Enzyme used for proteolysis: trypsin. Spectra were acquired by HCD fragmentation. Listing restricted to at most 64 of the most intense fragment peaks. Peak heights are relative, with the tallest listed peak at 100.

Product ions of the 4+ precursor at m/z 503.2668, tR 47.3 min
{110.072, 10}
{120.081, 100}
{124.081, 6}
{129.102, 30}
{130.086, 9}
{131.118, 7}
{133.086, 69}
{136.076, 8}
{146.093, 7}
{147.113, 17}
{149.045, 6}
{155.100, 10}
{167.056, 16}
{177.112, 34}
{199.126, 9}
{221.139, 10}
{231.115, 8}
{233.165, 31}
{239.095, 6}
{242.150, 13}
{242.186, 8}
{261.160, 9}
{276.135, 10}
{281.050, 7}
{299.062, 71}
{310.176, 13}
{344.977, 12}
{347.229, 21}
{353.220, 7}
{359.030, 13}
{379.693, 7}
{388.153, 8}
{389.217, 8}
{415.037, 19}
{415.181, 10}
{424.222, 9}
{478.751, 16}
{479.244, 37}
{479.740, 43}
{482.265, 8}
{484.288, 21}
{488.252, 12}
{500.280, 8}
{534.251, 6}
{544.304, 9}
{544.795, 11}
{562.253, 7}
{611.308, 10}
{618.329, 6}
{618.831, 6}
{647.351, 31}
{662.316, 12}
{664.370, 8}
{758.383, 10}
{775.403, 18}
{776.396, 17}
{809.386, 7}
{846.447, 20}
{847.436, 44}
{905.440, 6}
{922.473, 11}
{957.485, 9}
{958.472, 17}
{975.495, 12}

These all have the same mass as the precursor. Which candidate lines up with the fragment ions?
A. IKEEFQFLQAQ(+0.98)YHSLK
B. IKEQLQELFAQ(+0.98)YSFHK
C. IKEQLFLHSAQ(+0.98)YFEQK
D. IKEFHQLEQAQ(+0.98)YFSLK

The answer is A.

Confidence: 99%
Peak annotations:
- y1, 147.113
- y3, 347.229
- y4, 484.288
- y6, 776.396
- y7, 847.436
- y7++, 424.222
- y8, 975.495
- y8++, 488.252
- y9++, 544.795
- y10++, 618.329
- b2, 242.186
- b4, 500.280
- b5, 647.351
- b6, 775.403
- b7, 922.473
- y1-H2O, 129.102
- y1-NH3, 130.086
- y8-H2O, 957.485
- y8-NH3, 958.472
- y8-H2O++, 479.244
- y8-NH3++, 479.740
- b3-H2O, 353.220
- b3-H2O++, 177.112
- b4-H2O, 482.265
- b6-NH3, 758.383
- b6-NH3++, 379.693
- b7-NH3, 905.440
- internal-FL-CO, 233.165
- internal-LQ, 242.150
- internal-FL, 261.160
- internal-FQ, 276.135
- imm. H, 110.072
- imm. F, 120.081
- imm. Y, 136.076
- y10++ M+1, 618.831